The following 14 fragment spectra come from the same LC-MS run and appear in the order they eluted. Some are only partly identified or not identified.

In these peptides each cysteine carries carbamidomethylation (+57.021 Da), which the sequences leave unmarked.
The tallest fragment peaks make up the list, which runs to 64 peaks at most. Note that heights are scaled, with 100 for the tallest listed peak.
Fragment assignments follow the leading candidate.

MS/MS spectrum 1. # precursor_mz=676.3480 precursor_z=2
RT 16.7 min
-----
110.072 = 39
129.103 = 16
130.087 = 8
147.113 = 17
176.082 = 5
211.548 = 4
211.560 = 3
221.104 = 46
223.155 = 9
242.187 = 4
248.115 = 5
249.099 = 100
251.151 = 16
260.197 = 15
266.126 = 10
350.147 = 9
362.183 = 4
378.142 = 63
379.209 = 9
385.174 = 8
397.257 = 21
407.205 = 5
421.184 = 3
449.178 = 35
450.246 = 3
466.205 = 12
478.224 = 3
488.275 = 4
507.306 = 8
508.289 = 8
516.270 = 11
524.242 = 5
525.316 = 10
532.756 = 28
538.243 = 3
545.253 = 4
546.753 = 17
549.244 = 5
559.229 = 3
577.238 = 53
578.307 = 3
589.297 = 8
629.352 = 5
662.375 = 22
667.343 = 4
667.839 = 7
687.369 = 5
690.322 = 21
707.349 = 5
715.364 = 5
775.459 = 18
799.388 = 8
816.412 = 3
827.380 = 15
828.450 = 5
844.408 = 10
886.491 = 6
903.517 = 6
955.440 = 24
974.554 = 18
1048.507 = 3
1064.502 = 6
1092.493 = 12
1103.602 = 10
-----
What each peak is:
147.11,y1
260.20,y2
397.26,y3
508.29,y4
886.49,y7
266.13,b2
466.21,b4
707.35,b6
844.41,b7
955.44,b8
478.22,b8^2
1092.49,b9
546.75,b9^2
129.10,y1-H2O
130.09,y1-NH3
242.19,y2-H2O
248.12,b2-H2O
249.10,b2-NH3
378.14,b3-NH3
449.18,b4-NH3
577.24,b5-NH3
690.32,b6-NH3
827.38,b7-NH3
538.24,b9-NH3^2
816.41,a7
1064.50,a9
667.34,precursor-H2O^2
667.84,precursor-NH3^2
223.16,int LH-CO
251.15,int LH
362.18,int LHE[Dehydrated]
379.21,int QLH
450.25,int AQLH
110.07,imm(H)
Match: QHEAQLHE[Dehydrated]HIK (high)
Formula: C59H90N20O17
Calculated mass: 1350.6793 Da
Precursor error: +1.6 ppm
Taxon: Homo sapiens
Residues the ladder does not order: Q1-H2, E3-A4, Q5-L6

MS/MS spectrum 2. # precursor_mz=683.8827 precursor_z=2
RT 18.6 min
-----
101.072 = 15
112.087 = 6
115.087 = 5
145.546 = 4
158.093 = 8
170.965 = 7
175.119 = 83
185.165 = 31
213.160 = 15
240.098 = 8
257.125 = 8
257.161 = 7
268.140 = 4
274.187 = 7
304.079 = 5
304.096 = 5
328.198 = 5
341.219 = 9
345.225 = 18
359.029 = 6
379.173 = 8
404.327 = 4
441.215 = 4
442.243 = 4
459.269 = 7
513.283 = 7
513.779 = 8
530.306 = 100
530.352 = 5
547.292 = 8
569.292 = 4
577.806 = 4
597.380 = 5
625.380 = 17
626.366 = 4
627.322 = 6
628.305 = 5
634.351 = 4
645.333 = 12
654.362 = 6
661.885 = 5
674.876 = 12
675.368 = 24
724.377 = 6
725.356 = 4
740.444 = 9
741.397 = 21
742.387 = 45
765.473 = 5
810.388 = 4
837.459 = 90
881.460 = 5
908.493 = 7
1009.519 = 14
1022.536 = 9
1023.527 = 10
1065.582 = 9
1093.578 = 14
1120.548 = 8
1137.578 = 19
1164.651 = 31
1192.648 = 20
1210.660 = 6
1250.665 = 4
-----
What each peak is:
175.12,y1
274.19,y2
345.23,y3
459.27,y4
530.31,y5
645.33,y6
742.39,y7
513.78,y9^2
577.81,y10^2
634.35,y11^2
213.16,b2
341.22,b3
625.38,b5
837.46,b7
908.49,b8
1022.54,b9
1093.58,b10
547.29,b10^2
1192.65,b11
158.09,y1-NH3
257.16,y2-NH3
328.20,y3-NH3
442.24,y4-NH3
513.28,y5-NH3
628.31,y6-NH3
725.36,y7-NH3
881.46,y8-NH3
1009.52,y9-NH3
1137.58,y10-NH3
569.29,y10-NH3^2
1250.67,y11-NH3
185.17,a2
1065.58,a10
1164.65,a11
674.88,precursor-H2O^2
675.37,precursor-NH3^2
257.13,int QQ
101.07,imm(Q)
112.09,imm(R-NH3)
Match: VLQQRPN[Deamidated]ANAVR (very high)
Formula: C57H99N21O18
Calculated mass: 1365.7477 Da
Precursor error: +2.3 ppm
Taxon: Homo sapiens
Residues the ladder does not order: Q4-R5

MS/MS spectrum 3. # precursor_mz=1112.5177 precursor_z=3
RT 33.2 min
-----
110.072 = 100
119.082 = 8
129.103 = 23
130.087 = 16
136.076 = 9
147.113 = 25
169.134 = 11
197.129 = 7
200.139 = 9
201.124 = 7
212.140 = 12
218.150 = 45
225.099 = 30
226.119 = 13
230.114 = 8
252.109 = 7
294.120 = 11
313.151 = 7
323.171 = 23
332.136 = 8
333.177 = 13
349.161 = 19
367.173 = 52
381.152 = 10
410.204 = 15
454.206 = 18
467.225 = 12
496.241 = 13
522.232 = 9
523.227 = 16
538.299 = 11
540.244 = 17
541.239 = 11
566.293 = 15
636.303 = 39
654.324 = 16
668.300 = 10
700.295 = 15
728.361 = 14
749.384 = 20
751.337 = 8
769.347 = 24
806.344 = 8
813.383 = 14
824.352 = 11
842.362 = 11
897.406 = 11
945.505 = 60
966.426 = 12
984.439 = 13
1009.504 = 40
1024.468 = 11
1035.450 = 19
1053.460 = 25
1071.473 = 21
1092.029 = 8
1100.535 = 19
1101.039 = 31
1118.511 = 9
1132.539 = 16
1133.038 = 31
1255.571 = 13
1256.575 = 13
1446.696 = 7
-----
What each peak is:
147.11,y1
218.15,y2
333.18,y3
496.24,y4
700.30,y6
813.38,y7
1009.50,y9
1132.54,y21^2
230.11,b2
367.17,b3
454.21,b4
541.24,b5
654.32,b6
769.35,b7
897.41,b8
984.44,b9
1071.47,b10
129.10,y1-H2O
130.09,y1-NH3
200.14,y2-H2O
201.12,y2-NH3
636.30,y6-CH4SO
749.38,y7-CH4SO
945.51,y9-CH4SO
1446.70,y13-CH4SO
1100.54,y21-CH4SO^2
349.16,b3-H2O
523.23,b5-H2O
751.34,b7-H2O
966.43,b9-H2O
1053.46,b10-H2O
169.13,int PV-CO
197.13,int PV
225.10,int HS
226.12,int PQ
252.11,int NH
313.15,int PQS
323.17,int PPQ
410.20,int SPPQ
467.23,int PPQSG
566.29,int PPQSGV
110.07,imm(H)
136.08,imm(Y)
1101.04,y21-CH4SO^2 13C
1133.04,y21^2 13C
Match: TQHSSLDQSSPPQSGVSTSYNHPVLGM[Oxidation]YDAK at M+1 (very high)
Formula: C141H216N40O52S
Calculated mass: 3333.5208 Da
Taxon: Homo sapiens
Residues the ladder does not order: T1-Q2, P11-H22, P23-V24, G26-M27

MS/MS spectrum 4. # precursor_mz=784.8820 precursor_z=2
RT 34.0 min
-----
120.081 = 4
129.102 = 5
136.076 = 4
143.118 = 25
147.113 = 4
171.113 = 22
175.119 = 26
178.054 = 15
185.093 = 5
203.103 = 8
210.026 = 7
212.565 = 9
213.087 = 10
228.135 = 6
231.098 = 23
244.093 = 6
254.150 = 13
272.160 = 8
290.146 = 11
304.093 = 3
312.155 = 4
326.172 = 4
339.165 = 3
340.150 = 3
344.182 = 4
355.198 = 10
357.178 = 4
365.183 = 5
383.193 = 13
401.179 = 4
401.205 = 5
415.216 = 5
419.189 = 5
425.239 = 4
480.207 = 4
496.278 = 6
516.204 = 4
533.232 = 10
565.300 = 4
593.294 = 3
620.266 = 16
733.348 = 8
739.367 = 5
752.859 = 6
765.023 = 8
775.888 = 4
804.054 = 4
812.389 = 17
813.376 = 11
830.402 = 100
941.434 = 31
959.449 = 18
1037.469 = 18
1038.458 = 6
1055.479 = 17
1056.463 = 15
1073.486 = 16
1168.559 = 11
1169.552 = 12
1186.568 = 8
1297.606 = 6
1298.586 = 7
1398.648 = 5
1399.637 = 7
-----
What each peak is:
175.12,y1
290.15,y2
419.19,y3
533.23,y4
620.27,y5
733.35,y6
830.40,y7
959.45,y8
1073.49,y9
1186.57,y10
1297.61,y11
1398.65,y12
171.11,b2
272.16,b3
383.19,b4
496.28,b5
739.37,b7
401.18,y3-H2O
516.20,y4-NH3
812.39,y7-H2O
813.38,y7-NH3
941.43,y8-H2O
1055.48,y9-H2O
1056.46,y9-NH3
1168.56,y10-H2O
1169.55,y10-NH3
254.15,b3-H2O
365.18,b4-H2O
593.29,b6-NH3
143.12,a2
355.20,a4
185.09,int TE[Dehydrated]-CO
213.09,int TE[Dehydrated]
228.14,int LN
244.09,int NE
312.16,int VTE[Dehydrated]
326.17,int TE[Dehydrated]L
339.17,int E[Dehydrated]LN
357.18,int LNE
425.24,int VTE[Dehydrated]L
Match: AVTE[Dehydrated]LNEPLSNEDR (high)
Formula: C65H105N19O26
Calculated mass: 1567.7478 Da
Precursor error: +1.0 ppm
Taxon: Homo sapiens
Residues the ladder does not order: A1-V2

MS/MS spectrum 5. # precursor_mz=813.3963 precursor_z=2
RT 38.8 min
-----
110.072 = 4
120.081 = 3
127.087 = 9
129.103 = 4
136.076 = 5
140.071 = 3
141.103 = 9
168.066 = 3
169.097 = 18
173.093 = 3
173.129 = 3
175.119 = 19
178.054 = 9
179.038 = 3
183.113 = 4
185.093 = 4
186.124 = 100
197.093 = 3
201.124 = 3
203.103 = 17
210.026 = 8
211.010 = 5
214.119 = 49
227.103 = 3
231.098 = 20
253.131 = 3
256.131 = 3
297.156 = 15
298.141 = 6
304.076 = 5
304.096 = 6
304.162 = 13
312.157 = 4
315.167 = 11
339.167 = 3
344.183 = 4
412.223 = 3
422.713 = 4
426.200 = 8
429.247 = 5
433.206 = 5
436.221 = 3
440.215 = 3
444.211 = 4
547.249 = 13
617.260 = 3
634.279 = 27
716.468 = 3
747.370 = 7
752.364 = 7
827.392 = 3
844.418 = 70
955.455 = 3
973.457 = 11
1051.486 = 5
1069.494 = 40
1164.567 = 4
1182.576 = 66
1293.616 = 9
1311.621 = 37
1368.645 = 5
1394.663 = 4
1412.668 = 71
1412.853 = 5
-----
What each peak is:
175.12,y1
304.16,y2
433.21,y3
547.25,y4
634.28,y5
747.37,y6
844.42,y7
422.71,y7^2
955.46,y8
1069.49,y9
1182.58,y10
1311.62,y11
1412.67,y12
214.12,b2
315.17,b3
444.21,b4
617.26,y5-NH3
827.39,y7-NH3
1051.49,y9-H2O
1164.57,y10-H2O
1293.62,y11-H2O
1394.66,y12-H2O
197.09,b2-NH3
297.16,b3-H2O
298.14,b3-NH3
426.20,b4-H2O
186.12,a2
173.13,int VT-CO
183.11,int VT-H2O
201.12,int VT
203.10,int TE-CO
231.10,int TE
339.17,int LNE[Dehydrated]
344.18,int TEL
412.22,int PLSN
436.22,int LNE[Dehydrated]P
Match: NVTELNE[Dehydrated]PLSNEER (low)

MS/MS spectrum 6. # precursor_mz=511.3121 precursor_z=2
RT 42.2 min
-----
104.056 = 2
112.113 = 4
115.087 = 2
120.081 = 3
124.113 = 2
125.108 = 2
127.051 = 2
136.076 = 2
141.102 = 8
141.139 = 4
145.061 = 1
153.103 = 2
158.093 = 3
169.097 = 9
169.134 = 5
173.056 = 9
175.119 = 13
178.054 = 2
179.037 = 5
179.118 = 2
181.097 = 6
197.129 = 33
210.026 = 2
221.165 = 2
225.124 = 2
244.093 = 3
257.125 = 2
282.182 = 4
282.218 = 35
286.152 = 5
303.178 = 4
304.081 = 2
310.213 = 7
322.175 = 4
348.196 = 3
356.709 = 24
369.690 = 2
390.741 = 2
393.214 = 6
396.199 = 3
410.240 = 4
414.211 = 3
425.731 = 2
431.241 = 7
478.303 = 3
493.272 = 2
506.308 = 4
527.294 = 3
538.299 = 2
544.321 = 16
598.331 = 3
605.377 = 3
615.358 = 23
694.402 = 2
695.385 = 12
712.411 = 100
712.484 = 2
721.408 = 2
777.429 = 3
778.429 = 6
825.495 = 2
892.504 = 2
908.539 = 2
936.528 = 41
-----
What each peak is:
175.12,y1
303.18,y2
431.24,y3
544.32,y4
615.36,y5
712.41,y6
356.71,y6^2
825.50,y7
908.54,y8
197.13,b2
310.21,b3
478.30,b5
158.09,y1-NH3
286.15,y2-NH3
414.21,y3-NH3
527.29,y4-NH3
598.33,y5-NH3
695.39,y6-NH3
348.20,y6-NH3^2
179.12,b2-H2O
169.13,a2
282.22,a3
141.10,int PA-CO
169.10,int PA
257.13,int QQ
282.18,int LPA
410.24,int PALQ
538.30,int PALQQ
Match: LT[Dehydrated]LPALQQR (high)
Formula: C46H80N14O12
Calculated mass: 1020.6080 Da
Precursor error: +1.6 ppm
Taxon: Homo sapiens
Residues the ladder does not order: none

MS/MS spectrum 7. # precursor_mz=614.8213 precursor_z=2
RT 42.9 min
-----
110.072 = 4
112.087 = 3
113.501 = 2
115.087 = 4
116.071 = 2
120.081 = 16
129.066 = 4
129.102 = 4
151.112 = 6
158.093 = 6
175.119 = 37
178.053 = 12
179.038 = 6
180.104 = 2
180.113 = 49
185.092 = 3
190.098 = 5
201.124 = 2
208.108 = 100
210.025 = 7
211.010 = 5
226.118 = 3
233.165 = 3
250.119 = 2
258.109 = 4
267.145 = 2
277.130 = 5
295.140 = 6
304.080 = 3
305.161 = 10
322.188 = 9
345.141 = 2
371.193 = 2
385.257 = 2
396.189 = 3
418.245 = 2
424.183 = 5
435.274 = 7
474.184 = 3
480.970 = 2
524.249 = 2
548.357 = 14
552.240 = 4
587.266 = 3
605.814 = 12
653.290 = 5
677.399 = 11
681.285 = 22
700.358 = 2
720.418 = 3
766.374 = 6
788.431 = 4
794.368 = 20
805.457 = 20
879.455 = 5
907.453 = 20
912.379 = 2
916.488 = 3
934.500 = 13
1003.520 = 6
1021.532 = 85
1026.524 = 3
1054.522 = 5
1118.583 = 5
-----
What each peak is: none
Match: not identified

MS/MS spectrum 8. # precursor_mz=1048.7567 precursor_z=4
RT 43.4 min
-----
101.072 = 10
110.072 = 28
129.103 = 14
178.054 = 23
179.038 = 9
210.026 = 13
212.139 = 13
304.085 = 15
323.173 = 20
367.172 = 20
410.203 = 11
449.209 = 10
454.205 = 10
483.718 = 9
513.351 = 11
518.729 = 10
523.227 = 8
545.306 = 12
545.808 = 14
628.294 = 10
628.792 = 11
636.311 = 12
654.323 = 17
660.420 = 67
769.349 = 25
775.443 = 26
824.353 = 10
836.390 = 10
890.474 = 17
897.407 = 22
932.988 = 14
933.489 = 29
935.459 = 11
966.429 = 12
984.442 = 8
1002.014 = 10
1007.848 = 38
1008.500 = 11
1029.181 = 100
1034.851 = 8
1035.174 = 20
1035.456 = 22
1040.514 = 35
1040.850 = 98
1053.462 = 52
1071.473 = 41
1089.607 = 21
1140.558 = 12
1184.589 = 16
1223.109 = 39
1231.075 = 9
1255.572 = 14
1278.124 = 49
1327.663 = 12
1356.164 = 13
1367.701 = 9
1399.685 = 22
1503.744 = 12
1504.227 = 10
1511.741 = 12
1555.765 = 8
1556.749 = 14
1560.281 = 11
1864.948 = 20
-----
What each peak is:
513.35,y4
660.42,y5
775.44,y6
890.47,y7
1089.61,y9
545.31,y9^2
1367.70,y11
1555.77,y13
1864.95,y16
932.99,y16^2
1140.56,y19^2
1278.12,y22^2
1327.66,y23^2
1356.16,y24^2
1399.69,y25^2
1008.50,y27^3
1040.85,y28^3
367.17,b3
454.21,b4
654.32,b6
769.35,b7
897.41,b8
449.21,b8^2
984.44,b9
1071.47,b10
129.10,y1-H2O
523.23,b5-H2O
636.31,b6-H2O
966.43,b9-H2O
483.72,b9-H2O^2
1053.46,b10-H2O
323.17,int PPQ
410.20,int SPPQ
101.07,imm(Q)
110.07,imm(H)
545.81,y9^2 13C
933.49,y16^2 13C
Match: TQHSSLDQSSPPQSGVSTSYN[Deamidated]HPVLGMYDAKDDFPLRK at M+1 (high) / TQHSSLDQSSPPQSGVSTSYNHPVLGMYDAKDDFPLRK at M+2 (very low)
A deamidated peptide is hard to tell from a heavier isotope of the unmodified one.
Formula: C181H276N50O63S
Calculated mass: 4189.9651 Da
Taxon: Homo sapiens
Residues the ladder does not order: T1-H3, S5-L6, P12-Q13, S17-S19, Y20-H22, P23-L25, G26-M27, Y28-D29, A30-K31, P35-K38

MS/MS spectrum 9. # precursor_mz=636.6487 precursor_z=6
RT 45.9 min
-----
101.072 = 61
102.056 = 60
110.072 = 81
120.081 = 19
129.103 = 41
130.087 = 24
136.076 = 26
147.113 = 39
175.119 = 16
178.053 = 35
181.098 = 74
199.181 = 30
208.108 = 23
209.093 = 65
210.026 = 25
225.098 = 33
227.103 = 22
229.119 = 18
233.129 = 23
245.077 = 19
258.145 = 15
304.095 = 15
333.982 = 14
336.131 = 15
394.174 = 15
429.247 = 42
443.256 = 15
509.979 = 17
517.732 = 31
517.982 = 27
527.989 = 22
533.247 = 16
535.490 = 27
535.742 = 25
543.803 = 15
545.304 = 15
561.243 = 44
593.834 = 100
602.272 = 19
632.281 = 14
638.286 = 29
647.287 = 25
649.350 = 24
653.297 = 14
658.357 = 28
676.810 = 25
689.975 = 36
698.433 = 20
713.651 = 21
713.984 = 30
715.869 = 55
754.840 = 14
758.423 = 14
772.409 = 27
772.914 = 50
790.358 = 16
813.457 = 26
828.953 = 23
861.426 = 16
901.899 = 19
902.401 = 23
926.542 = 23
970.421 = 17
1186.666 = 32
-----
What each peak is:
147.11,y1
429.25,y4
698.43,y6
813.46,y7
926.54,y8
545.30,y9^2
1186.67,y10
593.83,y10^2
658.36,y11^2
715.87,y12^2
772.41,y13^2
828.95,y14^2
653.30,b16^3
129.10,y1-H2O
130.09,y1-NH3
258.15,y2-NH3
649.35,y11-H2O^2
208.11,b2-H2O
209.09,b2-NH3
561.24,b5-H2O
394.17,b7-H2O^2
901.90,b15-H2O^2
902.40,b15-NH3^2
970.42,b16-H2O^2
101.07,a1
225.10,int SH
227.10,int PE
229.12,int LD
245.08,int DE
758.42,int PYLDRL
102.06,imm(E)
110.07,imm(H)
136.08,imm(Y)
772.91,y13^2 13C
Match: QPESHPEETEEELREHQALLDEPYLDRLPGQK at M+2 (high)
Formula: C164H254N46O59
Calculated mass: 3811.8289 Da
Taxon: Homo sapiens
Residues the ladder does not order: Q1-H16, Q17-A18, R27-L28, P29-Q31

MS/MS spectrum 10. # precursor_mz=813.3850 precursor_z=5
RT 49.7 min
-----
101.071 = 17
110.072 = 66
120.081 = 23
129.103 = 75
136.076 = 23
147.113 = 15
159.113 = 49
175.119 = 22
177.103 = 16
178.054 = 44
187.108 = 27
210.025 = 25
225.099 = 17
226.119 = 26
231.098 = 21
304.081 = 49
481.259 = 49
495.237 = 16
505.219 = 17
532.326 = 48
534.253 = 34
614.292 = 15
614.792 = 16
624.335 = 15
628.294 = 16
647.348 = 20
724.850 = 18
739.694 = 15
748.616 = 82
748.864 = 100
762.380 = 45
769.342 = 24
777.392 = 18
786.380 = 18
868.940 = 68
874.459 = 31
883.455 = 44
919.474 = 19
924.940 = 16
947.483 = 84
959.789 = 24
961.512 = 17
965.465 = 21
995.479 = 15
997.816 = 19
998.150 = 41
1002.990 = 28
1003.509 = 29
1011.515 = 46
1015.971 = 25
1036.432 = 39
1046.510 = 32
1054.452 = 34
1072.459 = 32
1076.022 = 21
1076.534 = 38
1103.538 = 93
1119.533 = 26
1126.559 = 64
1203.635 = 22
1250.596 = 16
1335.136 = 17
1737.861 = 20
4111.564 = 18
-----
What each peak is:
175.12,y1
532.33,y4
647.35,y5
762.38,y6
961.51,y8
481.26,y8^2
1076.53,y9
868.94,y15^2
1076.02,y18^2
1119.53,y19^2
1335.14,y24^2
965.47,y26^3
997.82,y27^3
769.34,b7
1072.46,b10
1054.45,b10-H2O
101.07,imm(Q)
110.07,imm(H)
120.08,imm(F)
136.08,imm(Y)
998.15,y27^3 13C
Match: TQHSSLDQ[Deamidated]SSPPQSGVSTSYNHPVLGMYDAKDDFPLR (moderate) / TQ[Deamidated]HSSLDQSSPPQSGVSTSYNHPVLGMYDAKDDFPLR (very low)
Taxon: Homo sapiens

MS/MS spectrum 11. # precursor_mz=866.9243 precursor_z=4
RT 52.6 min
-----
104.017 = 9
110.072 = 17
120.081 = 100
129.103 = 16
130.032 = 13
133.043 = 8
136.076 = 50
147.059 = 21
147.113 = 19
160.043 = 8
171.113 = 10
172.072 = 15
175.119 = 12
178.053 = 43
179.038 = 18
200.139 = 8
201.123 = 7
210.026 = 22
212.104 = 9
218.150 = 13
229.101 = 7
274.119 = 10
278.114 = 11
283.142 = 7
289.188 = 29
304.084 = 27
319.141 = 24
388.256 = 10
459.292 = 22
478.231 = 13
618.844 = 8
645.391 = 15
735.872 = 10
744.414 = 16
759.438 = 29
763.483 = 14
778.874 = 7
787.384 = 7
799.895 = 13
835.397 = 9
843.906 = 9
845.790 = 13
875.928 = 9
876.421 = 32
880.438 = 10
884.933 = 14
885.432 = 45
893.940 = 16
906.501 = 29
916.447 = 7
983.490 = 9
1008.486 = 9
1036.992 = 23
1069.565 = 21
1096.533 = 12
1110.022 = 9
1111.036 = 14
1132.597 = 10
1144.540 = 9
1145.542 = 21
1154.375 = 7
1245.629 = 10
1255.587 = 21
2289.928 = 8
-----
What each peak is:
147.11,y1
218.15,y2
289.19,y3
388.26,y4
459.29,y5
645.39,y7
759.44,y8
906.50,y9
1069.57,y10
172.07,b2
319.14,b3
744.41,b7
1132.60,b11
799.90,b15^2
893.94,b17^2
129.10,y1-H2O
200.14,y2-H2O
201.12,y2-NH3
884.93,b17-H2O^2
885.43,b17-NH3^2
171.11,int AV
110.07,imm(H)
120.08,imm(F)
133.04,imm(C(cam))
136.08,imm(Y)
Match: NGFAVVRPPGHHAEESTPM[Oxidation]GFCYFNSVAVAAK at M+1 (high)
Formula: C154H227N43O45S2
Calculated mass: 3462.6238 Da
Taxon: Homo sapiens
Residues the ladder does not order: N1-G2, A4-R7, P8-H11, H12-E15, S16-T17, P18-C22, S26-V27

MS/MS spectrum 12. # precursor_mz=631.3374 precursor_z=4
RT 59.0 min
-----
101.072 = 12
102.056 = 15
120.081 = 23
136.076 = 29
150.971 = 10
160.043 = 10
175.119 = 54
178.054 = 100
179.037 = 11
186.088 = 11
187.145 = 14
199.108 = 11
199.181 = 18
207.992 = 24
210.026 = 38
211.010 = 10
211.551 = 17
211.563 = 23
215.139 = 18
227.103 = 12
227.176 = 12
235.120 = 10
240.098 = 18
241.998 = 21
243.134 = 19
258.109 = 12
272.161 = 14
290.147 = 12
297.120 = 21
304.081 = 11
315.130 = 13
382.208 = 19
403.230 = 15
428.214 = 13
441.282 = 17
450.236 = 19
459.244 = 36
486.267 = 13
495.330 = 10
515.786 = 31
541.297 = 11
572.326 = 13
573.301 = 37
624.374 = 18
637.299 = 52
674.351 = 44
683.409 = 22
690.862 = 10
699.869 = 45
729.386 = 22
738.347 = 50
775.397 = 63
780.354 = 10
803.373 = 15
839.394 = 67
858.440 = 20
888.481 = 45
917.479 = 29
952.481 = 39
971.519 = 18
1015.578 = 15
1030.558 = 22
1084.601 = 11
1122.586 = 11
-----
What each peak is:
175.12,y1
290.15,y2
403.23,y3
917.48,y7
459.24,y7^2
1030.56,y8
515.79,y8^2
572.33,y9^2
428.21,b7^2
952.48,b8
450.24,y7-H2O^2
227.10,b4-H2O^2
Match: M[Oxidation]SHVRDLPPVSGSIIWAKQ[Deamidated]IDR (moderate)

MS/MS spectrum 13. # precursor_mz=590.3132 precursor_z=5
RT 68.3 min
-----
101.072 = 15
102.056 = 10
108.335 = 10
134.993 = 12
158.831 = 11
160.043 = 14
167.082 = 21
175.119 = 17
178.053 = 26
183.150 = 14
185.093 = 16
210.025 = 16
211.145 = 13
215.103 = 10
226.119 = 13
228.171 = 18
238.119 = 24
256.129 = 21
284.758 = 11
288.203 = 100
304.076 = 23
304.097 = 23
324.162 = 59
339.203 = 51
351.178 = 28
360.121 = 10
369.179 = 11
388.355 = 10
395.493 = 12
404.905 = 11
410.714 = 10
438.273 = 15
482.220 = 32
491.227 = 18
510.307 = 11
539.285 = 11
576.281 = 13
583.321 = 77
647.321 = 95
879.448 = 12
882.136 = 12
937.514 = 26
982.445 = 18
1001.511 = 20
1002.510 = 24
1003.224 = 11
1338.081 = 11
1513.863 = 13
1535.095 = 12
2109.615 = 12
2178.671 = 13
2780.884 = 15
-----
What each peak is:
175.12,y1
288.20,y2
647.32,y5
324.16,y5^2
1001.51,y9
351.18,b3
482.22,b4
491.23,b9^2
576.28,b11^2
583.32,y5-CH4SO
937.51,y9-CH4SO
879.45,b17-NH3^2
238.12,int APS-H2O
256.13,int APS
339.20,int PLQ
360.12,int PM[Oxidation]D
438.27,int PLQV
101.07,imm(Q)
1002.51,y9 13C
Match: VNHMPSTVDVATALPLQVAPSAVPM[Oxidation]DLR at M+2 (high)
Formula: C128H213N35O40S2
Calculated mass: 2944.5150 Da
Taxon: Homo sapiens
Residues the ladder does not order: V1-H3, P5-D9, V10-A11, T12-A19, P20-V23, P24-D26

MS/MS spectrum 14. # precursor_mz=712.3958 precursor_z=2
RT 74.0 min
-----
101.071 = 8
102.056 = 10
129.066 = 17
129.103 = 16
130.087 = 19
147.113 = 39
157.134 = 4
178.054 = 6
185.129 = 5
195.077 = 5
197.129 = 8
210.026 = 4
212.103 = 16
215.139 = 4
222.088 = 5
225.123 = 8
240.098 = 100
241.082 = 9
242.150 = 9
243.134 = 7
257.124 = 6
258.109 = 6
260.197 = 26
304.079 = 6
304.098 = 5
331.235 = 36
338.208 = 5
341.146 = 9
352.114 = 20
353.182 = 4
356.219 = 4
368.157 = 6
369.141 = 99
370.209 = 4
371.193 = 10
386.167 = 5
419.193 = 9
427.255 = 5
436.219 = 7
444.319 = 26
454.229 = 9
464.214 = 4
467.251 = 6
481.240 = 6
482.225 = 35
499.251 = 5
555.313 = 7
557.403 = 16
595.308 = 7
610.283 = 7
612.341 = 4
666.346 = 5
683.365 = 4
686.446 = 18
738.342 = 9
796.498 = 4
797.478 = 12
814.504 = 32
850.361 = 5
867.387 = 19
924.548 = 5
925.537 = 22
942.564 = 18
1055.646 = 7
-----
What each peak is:
147.11,y1
260.20,y2
331.24,y3
444.32,y4
557.40,y5
686.45,y6
814.50,y7
942.56,y8
1055.65,y9
258.11,b2
369.14,b3
482.23,b4
610.28,b5
738.34,b6
867.39,b7
129.10,y1-H2O
130.09,y1-NH3
796.50,y7-H2O
797.48,y7-NH3
924.55,y8-H2O
925.54,y8-NH3
240.10,b2-H2O
241.08,b2-NH3
352.11,b3-NH3
464.21,b4-H2O
850.36,b7-NH3
102.06,a1
341.15,a3
454.23,a4
157.13,int LA-CO
185.13,int LA
197.13,int Q[Ammonia-loss]L-CO
215.14,int EL-CO
225.12,int Q[Ammonia-loss]L
242.15,int LQ
243.13,int EL
257.12,int QQ
338.21,int ELL-H2O
353.18,int QQ[Ammonia-loss]L
356.22,int ELL
368.16,int QQE-H2O
370.21,int LQQ
371.19,int QEL
386.17,int QQE
427.26,int ELLA
481.24,int QQ[Ammonia-loss]LQ
499.25,int LQQE
101.07,imm(Q)
Match: EQQ[Ammonia-loss]LQQELLALK (moderate)

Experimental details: The biological source of the sample is Homo sapiens. Recorded for this sample: strain: SK-LMS-1; material: cell lysate; genotype: HDAC4-GFP expression; treatment: HDAC4-GFP pull-down (GFP-Trap beads); extract: immunoprecipitate, in-gel trypsin digest; method: nano LC-MS/MS, Top20 data-dependent acquisition. The digestion used trypsin. Fragmented using HCD.